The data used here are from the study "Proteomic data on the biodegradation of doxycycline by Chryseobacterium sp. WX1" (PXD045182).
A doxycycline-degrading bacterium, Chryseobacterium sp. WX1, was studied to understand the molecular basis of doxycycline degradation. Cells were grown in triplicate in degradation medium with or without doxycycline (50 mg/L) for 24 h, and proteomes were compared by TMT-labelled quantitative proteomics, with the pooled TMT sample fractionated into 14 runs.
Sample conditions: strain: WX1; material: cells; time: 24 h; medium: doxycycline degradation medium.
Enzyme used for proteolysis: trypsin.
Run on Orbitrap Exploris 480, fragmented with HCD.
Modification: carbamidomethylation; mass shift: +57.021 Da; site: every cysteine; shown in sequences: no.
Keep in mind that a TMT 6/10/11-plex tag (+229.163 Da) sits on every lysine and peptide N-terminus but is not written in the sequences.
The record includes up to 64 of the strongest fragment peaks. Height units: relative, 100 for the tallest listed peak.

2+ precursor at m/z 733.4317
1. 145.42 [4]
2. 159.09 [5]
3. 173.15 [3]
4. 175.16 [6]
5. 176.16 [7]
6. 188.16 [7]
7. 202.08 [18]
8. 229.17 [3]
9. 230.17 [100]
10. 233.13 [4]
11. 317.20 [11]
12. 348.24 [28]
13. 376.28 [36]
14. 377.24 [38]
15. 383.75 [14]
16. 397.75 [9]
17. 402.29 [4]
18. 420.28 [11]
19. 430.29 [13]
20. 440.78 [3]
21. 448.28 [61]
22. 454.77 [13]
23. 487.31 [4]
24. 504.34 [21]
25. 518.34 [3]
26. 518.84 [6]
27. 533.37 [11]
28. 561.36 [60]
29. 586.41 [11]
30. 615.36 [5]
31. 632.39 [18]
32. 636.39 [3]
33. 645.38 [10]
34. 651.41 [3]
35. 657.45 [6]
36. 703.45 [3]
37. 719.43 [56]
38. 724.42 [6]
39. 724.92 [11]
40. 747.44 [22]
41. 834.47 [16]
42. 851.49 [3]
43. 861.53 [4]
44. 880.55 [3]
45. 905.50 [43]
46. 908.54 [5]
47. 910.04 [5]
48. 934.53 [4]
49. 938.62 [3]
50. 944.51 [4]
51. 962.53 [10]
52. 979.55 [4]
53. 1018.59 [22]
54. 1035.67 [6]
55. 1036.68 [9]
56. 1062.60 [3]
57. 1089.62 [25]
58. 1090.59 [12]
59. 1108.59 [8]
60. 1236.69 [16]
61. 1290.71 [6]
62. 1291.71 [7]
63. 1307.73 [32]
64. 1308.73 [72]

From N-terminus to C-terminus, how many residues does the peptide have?
It has 8 residues.

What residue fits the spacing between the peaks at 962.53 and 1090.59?
Here the gap is 128.06, a match for glutamine (Q) with its residue mass of 128.06.

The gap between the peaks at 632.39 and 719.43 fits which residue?
A residue mass of 87.03, that of serine (S), matches the observed gap of 87.04.

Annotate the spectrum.
376.28 (y1 +K), 504.34 (y2 +Q), 632.39 (y3 +Q), 719.43 (y4 +S), 905.50 (y5 +W), 1018.59 (y6 +L), 1089.62 (y7 +A), 377.24 (b1 +F), 448.28 (b2 +A), 561.36 (b3 +L), 747.44 (b4 +W), 834.47 (b5 +S), 962.53 (b6 +Q), 1090.59 (b7 +Q), 487.31 (y2-NH3), 615.36 (y3-NH3), 944.51 (b6-H2O), 420.28 (a2), 533.37 (a3), 934.53 (a6), 1062.60 (a7), 724.42 (precursor-H2O²⁺), 724.92 (precursor-NH3²⁺), 159.09 (immonium W), 230.17 (intact tag)

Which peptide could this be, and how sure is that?
1. FALWSQQK, secure, 99%

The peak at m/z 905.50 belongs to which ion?
m/z 905.50 is assigned as y5, that is, the last 5 residues (WSQQK), charge 1+.

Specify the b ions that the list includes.
b1, b2, b3, b4, b5, b6 and b7.

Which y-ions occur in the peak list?
y1, y2, y3, y4, y5, y6 and y7.